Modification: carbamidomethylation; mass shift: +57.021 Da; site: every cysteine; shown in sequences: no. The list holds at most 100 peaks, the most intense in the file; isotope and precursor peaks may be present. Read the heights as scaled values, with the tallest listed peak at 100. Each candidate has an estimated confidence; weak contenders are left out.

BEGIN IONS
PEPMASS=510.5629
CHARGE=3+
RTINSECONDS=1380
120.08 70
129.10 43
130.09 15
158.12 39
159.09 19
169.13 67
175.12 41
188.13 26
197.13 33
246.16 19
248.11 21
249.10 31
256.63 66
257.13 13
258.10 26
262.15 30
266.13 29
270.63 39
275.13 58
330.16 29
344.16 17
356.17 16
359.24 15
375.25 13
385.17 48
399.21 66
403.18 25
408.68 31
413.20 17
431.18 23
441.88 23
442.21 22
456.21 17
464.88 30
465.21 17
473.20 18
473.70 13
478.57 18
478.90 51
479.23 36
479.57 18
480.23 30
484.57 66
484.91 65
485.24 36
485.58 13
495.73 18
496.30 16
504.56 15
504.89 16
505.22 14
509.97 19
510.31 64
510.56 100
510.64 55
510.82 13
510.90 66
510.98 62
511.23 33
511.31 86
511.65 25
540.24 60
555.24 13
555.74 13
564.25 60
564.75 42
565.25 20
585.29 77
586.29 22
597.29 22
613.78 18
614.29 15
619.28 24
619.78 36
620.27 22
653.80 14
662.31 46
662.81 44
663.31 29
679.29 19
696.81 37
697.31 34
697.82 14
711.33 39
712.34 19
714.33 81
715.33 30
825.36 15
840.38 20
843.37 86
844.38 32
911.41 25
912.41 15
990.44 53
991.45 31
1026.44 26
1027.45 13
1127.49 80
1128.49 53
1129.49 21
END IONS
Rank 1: HHQHFEEWHSR 99%
Monoisotopic mass: 1528.6708 Da | Error: -2.6 ppm | Bonds covered: 10 of 10 | Precursor neutral mass: 1528.667 Da
Labelled peaks: immonium F at 120.08; immonium W at 159.09; y1 at 175.12; y2 at 262.15; int HQ at 266.13; b4++ at 270.63; b2 at 275.13; b5++ at 344.16; b3-H2O at 385.17; y3 at 399.21; b3 at 403.18; b6++ at 408.68; y10+++ at 464.88; y10+++ iso1 at 465.21; b7++ at 473.20; b7++ iso1 at 473.70; y7++ at 495.73; precursor-H2O+++ at 504.56; precursor-H2O+++ iso1 at 504.89; precursor+++ at 510.56; precursor+++ iso1 at 510.90; precursor+++ iso2 at 511.23; b4 at 540.24; y8-NH3++ at 555.74; y8++ at 564.25; y8++ iso1 at 564.75; y8++ iso2 at 565.25; y4 at 585.29; y4 iso1 at 586.29; y9-H2O++ at 619.28; y9-NH3++ at 619.78; y9-NH3++ iso1 at 620.27; y10++ at 696.81; y10++ iso1 at 697.31; y10++ iso2 at 697.82; y5 at 714.33; y5 iso1 at 715.33; y6-H2O at 825.36; y6 at 843.37; y6 iso1 at 844.38; y7 at 990.44; y7 iso1 at 991.45; y8 at 1127.49; y8 iso1 at 1128.49; y8 iso2 at 1129.49

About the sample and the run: The sample under study is from Homo sapiens. Enzyme: trypsin. The spectra were recorded with HCD fragmentation.